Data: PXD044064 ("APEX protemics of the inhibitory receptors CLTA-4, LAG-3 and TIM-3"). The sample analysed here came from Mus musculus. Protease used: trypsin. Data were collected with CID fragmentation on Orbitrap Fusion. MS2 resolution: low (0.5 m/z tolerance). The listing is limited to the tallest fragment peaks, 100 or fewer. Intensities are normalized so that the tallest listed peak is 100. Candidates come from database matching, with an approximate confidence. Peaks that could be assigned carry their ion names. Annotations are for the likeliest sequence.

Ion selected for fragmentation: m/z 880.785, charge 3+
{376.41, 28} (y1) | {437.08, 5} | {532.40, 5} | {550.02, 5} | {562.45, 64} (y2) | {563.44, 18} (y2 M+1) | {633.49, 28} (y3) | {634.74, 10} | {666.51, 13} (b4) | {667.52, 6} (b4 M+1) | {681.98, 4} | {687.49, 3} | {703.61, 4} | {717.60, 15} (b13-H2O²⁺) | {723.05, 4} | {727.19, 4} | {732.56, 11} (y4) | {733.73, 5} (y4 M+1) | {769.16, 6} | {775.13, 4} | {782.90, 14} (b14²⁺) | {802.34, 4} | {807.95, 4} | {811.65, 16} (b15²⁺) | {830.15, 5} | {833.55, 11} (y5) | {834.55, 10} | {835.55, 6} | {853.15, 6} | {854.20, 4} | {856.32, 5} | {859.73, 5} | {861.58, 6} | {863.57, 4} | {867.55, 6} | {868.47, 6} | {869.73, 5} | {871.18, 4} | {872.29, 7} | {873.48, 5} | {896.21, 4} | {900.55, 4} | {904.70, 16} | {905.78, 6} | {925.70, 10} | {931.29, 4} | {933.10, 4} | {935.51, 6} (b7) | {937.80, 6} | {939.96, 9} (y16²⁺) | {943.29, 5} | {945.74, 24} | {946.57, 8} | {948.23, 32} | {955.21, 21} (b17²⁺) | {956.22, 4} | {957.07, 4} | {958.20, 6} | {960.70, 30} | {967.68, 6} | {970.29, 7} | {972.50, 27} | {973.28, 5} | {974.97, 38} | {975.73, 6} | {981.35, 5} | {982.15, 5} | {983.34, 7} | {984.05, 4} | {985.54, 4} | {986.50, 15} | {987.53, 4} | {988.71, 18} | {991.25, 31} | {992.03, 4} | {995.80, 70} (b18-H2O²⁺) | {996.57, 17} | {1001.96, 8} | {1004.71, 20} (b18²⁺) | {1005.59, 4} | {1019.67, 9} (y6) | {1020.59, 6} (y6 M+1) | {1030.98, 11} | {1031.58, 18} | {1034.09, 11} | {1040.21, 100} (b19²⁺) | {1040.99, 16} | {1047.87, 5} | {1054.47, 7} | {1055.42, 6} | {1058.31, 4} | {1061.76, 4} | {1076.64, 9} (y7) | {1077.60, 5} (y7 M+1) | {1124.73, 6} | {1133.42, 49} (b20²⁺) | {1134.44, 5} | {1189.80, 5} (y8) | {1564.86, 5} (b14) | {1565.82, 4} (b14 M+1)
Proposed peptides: {"[+229.1629]-YDSAPATDGS[+27.9949]GTALGWTVAWK[+229.1629]": "40%", "[+229.1629]-YDSAPATDGSGT[+27.9949]ALGWTVAWK[+229.1629]": "35%", "[+229.1629]-YDSAPAT[+27.9949]DGSGTALGWTVAWK[+229.1629]": "10%"}
Protein: Streptavidin (P22629); Residues: 84-104; Taxon: Streptomyces avidinii; Observed mass: 2639.333 Da